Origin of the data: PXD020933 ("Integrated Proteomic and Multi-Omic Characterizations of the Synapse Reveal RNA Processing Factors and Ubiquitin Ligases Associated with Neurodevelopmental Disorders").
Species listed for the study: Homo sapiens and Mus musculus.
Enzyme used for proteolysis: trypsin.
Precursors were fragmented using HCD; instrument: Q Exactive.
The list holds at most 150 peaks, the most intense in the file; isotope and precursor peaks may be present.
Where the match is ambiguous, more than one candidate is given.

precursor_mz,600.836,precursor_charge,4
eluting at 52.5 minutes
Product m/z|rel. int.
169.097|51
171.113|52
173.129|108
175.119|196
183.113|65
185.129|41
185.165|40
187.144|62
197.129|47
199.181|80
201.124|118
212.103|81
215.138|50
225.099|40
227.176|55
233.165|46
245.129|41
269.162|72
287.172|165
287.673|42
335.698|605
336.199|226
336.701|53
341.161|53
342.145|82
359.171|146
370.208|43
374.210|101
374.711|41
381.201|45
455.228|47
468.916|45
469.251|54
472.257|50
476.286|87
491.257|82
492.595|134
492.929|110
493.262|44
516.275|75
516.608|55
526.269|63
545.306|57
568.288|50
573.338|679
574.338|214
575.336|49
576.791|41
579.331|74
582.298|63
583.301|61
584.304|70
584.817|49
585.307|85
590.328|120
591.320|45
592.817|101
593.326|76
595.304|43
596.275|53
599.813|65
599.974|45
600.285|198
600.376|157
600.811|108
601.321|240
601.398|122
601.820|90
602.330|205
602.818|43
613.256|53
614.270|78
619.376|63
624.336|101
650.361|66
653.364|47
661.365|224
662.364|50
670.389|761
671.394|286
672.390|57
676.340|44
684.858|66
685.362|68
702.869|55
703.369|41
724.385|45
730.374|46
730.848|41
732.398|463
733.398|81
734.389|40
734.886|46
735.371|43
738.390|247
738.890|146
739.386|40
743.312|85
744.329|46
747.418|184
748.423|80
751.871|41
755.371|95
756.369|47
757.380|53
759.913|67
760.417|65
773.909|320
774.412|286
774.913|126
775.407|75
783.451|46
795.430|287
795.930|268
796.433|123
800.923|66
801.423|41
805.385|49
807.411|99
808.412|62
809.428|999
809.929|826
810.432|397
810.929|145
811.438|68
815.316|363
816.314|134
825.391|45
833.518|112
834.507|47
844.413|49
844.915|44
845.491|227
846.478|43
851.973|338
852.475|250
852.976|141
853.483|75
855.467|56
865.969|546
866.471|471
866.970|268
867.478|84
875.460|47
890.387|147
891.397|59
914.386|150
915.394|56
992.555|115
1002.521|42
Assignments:
* 173.129 = LS-CO internal
* 175.119 = y1
* 183.113 = LS-H2O internal
* 185.129 = AL internal
* 187.144 = TL-CO internal
* 197.129 = TL-H2O internal
* 201.124 = LS internal
* 215.138 = TL internal
* 225.099 = b2
* 287.172 = y5++
* 287.673 = y5++ isotope
* 335.698 = y6++
* 336.199 = y6++ isotope
* 336.701 = y6++ 2nd isotope
* 381.201 = b3
* 468.916 = b12+++
* 469.251 = b12+++ isotope
* 476.286 = y4
* 492.595 = b13+++
* 492.929 = b13+++ isotope
* 493.262 = b13+++ 2nd isotope
* 516.275 = b14+++
* 516.608 = b14+++ isotope
* 573.338 = y5
* 574.338 = y5 isotope
* 575.336 = y5 2nd isotope
* 653.364 = y6-NH3
* 670.389 = y6
* 671.394 = y6 isotope
* 702.869 = b12++
* 703.369 = b12++ isotope
* 738.390 = b13++
* 738.890 = b13++ isotope
* 739.386 = b13++ 2nd isotope
* 773.909 = b14++
* 774.412 = b14++ isotope
* 774.913 = b14++ 2nd isotope
* 807.411 = b7
* 808.412 = b7 isotope
* 809.428 = b15++
* 809.929 = b15++ isotope
* 810.432 = b15++ 2nd isotope
* 810.929 = b15++ 3rd isotope
* 865.969 = b16++
* 866.471 = b16++ isotope
* 866.970 = b16++ 2nd isotope
* 867.478 = b16++ 3rd isotope
Shortlist:
1. SHRPTLDALREQAAALPPTLSR (confident, 99%)
Chemical formula: C103H174N34O32
Monoisotopic mass: 2399.3033 Da
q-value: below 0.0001
Protein match: Spectrin beta chain, non-erythrocytic 2 (SPTBN2, O15020)
Location: 798-819
Taxon: Homo sapiens